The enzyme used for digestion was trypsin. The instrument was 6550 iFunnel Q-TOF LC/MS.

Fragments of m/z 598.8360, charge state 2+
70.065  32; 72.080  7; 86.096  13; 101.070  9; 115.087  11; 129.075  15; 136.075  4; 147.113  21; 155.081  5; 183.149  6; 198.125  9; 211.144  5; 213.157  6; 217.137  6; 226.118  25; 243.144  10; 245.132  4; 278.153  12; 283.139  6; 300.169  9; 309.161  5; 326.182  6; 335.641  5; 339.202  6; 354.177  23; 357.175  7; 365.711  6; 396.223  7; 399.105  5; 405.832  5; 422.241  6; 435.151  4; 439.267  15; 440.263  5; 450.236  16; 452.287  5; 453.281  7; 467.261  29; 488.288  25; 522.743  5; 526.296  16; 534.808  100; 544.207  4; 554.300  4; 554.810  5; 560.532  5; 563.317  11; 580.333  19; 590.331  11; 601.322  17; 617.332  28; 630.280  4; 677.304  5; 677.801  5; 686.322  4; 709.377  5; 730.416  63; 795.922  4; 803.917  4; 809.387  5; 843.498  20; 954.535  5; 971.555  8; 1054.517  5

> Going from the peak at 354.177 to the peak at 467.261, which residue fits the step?
Spacing 113.084 -> leucine or isoleucine (L/I), residue mass 113.084.

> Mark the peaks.
immonium P 70.065 | immonium L/I 86.096 | a2 101.070 | y1 147.113 | int(GP) 155.081 | int(PI-CO) 183.149 | a3 198.125 | int(PI) 211.144 | int(IM-CO) 217.137 | b3 226.118 | int(IM) 245.132 | y2 278.153 | int(GPQ) 283.139 | a4 326.182 | int(PQL) 339.202 | b4 354.177 | y6++ 365.711 | int(GPQL) 396.223 | a5 439.267 | b5-NH3 450.236 | int(PQLI) 452.287 | b5 467.261 | y4 488.288 | y9-NH3++ 526.296 | y9++ 534.808 | y10-NH3++ 554.810 | y10++ 563.317 | p-NH3++ 590.331 | y5 617.332 | y6 730.416 | y7 843.498 | y8-NH3 954.535 | y8 971.555

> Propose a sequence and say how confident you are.
AGPQLIEPIMK - near certain

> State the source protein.
Elongation factor G (fusA, G4T3R0), residues 593 to 603.

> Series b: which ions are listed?
b3, b4 and b5.